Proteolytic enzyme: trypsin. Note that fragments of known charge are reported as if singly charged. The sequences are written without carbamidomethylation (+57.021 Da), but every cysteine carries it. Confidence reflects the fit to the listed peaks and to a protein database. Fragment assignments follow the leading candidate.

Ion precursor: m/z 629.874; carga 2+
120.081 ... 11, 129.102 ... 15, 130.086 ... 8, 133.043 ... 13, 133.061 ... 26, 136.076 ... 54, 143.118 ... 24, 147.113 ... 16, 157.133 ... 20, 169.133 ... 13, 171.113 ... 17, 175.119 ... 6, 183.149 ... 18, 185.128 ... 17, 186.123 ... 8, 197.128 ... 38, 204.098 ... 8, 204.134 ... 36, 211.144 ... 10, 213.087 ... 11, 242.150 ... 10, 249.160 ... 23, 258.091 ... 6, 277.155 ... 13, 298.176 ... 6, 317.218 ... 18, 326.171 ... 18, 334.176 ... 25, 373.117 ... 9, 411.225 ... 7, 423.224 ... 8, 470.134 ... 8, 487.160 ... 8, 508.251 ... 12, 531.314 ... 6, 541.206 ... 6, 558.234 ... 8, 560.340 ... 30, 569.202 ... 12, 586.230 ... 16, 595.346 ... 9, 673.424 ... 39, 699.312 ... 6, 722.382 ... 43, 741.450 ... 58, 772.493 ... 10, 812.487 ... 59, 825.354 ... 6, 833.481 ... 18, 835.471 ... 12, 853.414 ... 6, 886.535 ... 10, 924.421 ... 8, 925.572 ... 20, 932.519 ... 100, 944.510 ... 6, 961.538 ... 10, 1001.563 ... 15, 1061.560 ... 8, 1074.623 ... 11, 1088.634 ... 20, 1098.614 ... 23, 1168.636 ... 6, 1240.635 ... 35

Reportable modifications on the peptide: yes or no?
None to report.

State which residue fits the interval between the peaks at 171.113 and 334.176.
The observed gap, 163.063, agrees with the residue mass of tyrosine (Y), 163.063.

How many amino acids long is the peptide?
12 residues long.

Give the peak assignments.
{"y1": 147.113, "y5": 531.314, "y7": 741.450, "y8": 812.487, "y9": 925.572, "y10": 1088.634, "b2": 171.113, "b3": 334.176, "y1-H2O": 129.102, "y1-NH3": 130.086, "a2": 143.118, "int(APLE)": 411.225, "int(PLEALA)": 595.346, "imm(Y)": 136.076}

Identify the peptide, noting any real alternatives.
  AVYIAPLEALAK (confidence 99%)

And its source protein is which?
RNA helicase (LOC104235264, A0A1U7XK12, Nicotiana sylvestris), residues 1410 to 1421 (shared; other genes: 1).

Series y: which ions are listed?
y1, y5, y7, y8, y9 and y10.